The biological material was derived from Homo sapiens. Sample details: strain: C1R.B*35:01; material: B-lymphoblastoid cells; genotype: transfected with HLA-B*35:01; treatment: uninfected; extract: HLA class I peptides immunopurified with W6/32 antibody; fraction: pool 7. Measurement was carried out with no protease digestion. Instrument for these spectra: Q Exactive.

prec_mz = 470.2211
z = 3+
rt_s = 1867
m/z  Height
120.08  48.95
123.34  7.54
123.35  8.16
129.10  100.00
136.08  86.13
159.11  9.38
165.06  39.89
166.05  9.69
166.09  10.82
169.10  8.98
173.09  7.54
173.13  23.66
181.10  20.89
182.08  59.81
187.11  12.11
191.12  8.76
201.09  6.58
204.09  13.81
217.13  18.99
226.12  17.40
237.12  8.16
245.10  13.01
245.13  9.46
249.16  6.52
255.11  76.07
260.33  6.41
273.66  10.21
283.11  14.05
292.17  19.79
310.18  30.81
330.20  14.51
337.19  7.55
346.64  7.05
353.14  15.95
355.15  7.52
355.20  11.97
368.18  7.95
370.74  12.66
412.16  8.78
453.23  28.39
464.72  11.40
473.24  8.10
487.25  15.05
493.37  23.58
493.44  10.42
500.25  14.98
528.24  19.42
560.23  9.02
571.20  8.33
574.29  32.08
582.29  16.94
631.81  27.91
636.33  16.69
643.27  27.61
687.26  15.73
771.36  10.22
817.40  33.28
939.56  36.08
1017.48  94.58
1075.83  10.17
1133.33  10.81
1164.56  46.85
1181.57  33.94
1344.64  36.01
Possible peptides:
  M[Oxidation]PFAEDKTYKY (almost certain, 99%)
Chemical formula: C65H93N13O20S
Theoretical neutral mass: 1407.6381 Da
Intensity explained: 42%
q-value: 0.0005
Protein match: Mitochondrial antiviral-signaling protein (MAVS, Q7Z434)
Neutral mass: 1407.641 Da
Order not shown by the fragments: M1-P2, A4-E5, D6-K7
Ion assignments:
ion	m/z
y8	1017.48
imm Y	136.08
y1	182.08
imm F	120.08
y9	1164.56
y6	817.40
y4	574.29
y2	310.18
b6-CH4SO	643.27
b2-CH4SO	181.10
y2-H2O	292.17
b5-CH4SO	528.24
y8-H2O(2+)	500.25
b2	245.10
y7-H2O(2+)	464.72
b7-CH4SO	771.36
internal-PFAED	560.23
y3(2+)	237.12
y3	473.24